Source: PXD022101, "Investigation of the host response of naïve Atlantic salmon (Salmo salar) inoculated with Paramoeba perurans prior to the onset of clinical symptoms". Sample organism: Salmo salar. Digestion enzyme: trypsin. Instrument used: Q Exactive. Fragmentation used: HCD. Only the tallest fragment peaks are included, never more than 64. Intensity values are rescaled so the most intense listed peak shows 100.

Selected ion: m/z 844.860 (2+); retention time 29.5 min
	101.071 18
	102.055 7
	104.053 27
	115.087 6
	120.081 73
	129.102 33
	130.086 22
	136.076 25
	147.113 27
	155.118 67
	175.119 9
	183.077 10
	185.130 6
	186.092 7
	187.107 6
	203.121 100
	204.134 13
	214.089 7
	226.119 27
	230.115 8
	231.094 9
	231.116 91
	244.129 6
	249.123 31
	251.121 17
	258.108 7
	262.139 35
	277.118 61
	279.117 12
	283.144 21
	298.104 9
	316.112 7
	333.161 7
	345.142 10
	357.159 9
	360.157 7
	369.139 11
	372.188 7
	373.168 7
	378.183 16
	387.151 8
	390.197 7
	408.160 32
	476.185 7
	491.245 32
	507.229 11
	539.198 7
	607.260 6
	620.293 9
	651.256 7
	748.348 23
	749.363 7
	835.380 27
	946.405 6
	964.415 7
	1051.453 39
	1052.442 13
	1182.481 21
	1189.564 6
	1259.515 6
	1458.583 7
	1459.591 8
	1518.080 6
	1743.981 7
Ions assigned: y1 at 147.113 | y2 at 262.139 | y3 at 390.197 | y4 at 491.245 | y5 at 620.293 | y7 at 748.348 | y8 at 835.380 | y9 at 964.415 | y10 at 1051.453 | y11 at 1182.481 | y13 at 1458.583 | b2 at 231.116 | b3 at 378.183 | b4 at 507.229 | y1-H2O at 129.102 | y1-NH3 at 130.086 | y2-H2O at 244.129 | y3-H2O at 372.188 | y3-NH3 at 373.168 | y9-H2O at 946.405 | a2 at 203.121 | int. TQ at 230.115 | int. FE-CO at 249.123 | int. MF-CO at 251.121 | int. GAE at 258.108 | int. FE at 277.118 | int. MF at 279.117 | int. TQD at 345.142 | int. MFE at 408.160 | int. MFEM at 539.198 | Q immonium at 101.071 | E immonium at 102.055 | M immonium at 104.053 | F immonium at 120.081 | y13 isotope at 1459.591
Peptide candidates:
  VMFEMSESGAETQDK (confidence 0.99)
Calculated mass: 1687.7069 Da
Matched intensity: 72%
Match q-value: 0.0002
Observed mass: 1687.705 Da